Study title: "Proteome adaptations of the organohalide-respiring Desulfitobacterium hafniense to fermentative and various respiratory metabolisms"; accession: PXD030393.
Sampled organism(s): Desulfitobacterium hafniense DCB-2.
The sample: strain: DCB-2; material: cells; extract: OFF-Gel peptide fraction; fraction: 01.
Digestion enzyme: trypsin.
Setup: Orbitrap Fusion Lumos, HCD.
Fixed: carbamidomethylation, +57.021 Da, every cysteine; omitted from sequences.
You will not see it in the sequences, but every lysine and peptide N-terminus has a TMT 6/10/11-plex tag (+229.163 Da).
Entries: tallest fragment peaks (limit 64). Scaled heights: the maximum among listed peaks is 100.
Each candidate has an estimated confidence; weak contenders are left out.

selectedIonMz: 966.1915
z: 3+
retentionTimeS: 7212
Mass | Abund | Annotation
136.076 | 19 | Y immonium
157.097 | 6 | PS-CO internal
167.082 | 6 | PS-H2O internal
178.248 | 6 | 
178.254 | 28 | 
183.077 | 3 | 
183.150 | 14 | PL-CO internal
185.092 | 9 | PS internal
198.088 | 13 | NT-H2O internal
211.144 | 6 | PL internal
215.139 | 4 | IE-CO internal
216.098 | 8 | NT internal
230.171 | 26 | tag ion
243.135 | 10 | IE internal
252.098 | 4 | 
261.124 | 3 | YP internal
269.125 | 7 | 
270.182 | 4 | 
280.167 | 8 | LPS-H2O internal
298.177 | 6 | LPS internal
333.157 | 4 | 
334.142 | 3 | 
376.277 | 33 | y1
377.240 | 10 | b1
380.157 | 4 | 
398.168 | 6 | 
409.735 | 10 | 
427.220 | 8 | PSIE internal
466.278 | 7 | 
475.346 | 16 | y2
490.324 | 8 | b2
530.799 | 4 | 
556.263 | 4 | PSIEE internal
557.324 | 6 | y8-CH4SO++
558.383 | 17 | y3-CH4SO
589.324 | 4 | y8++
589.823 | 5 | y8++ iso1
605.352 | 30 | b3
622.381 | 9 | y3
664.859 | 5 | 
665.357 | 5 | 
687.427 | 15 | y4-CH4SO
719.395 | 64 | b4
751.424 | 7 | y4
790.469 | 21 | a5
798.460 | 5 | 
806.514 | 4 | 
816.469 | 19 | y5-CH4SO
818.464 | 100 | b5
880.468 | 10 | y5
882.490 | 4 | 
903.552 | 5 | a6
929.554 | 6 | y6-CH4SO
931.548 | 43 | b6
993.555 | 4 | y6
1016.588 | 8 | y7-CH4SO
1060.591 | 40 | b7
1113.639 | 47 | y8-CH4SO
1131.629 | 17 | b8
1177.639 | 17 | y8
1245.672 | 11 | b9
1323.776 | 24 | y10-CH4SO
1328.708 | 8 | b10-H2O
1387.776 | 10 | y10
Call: FLDNVIEANTYPLPSIEEM[Oxidation]VK
Match probability: 0.99
PTMs: oxidation on M19 | Elemental formula: C126[13C]8H212N26[15N]2O40S | Calculated mass: 2895.5345 Da | Precursor mass error: +6.3 ppm | Explained intensity: 87% | Bonds covered: 17 of 20 | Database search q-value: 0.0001 | Source protein: Ribonucleoside-diphosphate reductase (Dhaf_0267, B8G0R6) | Species: Desulfitobacterium hafniense | Residues whose order the peaks leave open: T10-Y11, P12-L13, P14-S15